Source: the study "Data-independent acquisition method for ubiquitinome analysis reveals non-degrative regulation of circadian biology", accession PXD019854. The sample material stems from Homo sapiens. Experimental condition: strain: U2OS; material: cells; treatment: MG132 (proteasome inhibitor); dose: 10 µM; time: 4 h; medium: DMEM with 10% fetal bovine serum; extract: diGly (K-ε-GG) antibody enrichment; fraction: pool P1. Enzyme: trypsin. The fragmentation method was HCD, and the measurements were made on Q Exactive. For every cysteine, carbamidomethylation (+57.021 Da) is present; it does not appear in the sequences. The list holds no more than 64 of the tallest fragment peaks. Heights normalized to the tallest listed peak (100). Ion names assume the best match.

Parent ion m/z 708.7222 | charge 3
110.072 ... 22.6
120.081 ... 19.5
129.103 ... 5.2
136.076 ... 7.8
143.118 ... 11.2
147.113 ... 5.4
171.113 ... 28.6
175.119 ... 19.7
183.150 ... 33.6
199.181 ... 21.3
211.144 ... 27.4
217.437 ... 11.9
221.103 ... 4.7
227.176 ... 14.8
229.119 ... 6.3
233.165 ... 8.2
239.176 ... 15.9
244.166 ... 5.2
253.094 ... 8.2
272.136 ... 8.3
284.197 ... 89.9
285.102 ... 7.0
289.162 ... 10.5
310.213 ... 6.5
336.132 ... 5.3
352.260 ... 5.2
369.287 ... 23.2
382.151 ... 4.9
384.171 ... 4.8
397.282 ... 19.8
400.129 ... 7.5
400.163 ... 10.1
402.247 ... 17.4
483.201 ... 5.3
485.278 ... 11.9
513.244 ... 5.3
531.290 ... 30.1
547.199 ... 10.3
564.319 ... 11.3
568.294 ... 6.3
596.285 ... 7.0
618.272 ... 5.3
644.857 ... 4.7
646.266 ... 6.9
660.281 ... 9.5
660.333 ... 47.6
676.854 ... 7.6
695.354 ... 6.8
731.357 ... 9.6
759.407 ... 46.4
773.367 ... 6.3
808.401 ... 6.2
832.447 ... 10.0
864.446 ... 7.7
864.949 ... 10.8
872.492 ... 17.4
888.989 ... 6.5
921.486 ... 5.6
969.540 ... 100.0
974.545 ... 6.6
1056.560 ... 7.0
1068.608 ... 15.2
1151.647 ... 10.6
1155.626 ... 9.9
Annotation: y1 +R at 175.12 | y2 +N at 289.16 | y3 +I at 402.25 | y4 +E at 531.29 | y5 +E at 660.33 | y6 +V at 759.41 | y7 +L at 872.49 | y8 +P at 969.54 | y8++ at 485.28 | y9 +V at 1068.61 | y11++ +HM[Oxidation] at 676.85 | y14++ +LFD at 864.45 | b2 +LG at 171.11 | b3 +L at 284.20 | b4 +I at 397.28 | b9 at 1056.56 | b10 +V at 1155.63 | y2-NH3 at 272.14 | y10-CH4SO at 1151.65 | y11-CH4SO++ at 644.86 | y14-CH4SO++ at 832.45 | a2 at 143.12 | a4 at 369.29 | PL-CO internal at 183.15 | LI-CO internal at 199.18 | PL internal at 211.14 | LI internal at 227.18 | VE internal at 229.12 | DH internal at 253.09 | HM[Oxidation] internal at 285.10 | VPL internal at 310.21 | HM[Oxidation]V internal at 384.17 | DHM[Oxidation] internal at 400.13 | FDH internal at 400.16 | LFDH internal at 513.24 | FDHM[Oxidation] internal at 547.20 | imm. H at 110.07 | imm. F at 120.08 | y14++ isotope at 864.95
Best candidate: LGLILFDHM[Oxidation]VPLVEEINR [0.99]
Chemical formula: C97H158N24O27S
Precursor mass error: -0.1 ppm
Matched intensity: 81%
Cleavages seen: 13 of 17
From protein: Integrator complex subunit 15 (INTS15, Q96N11)
Taxon: Homo sapiens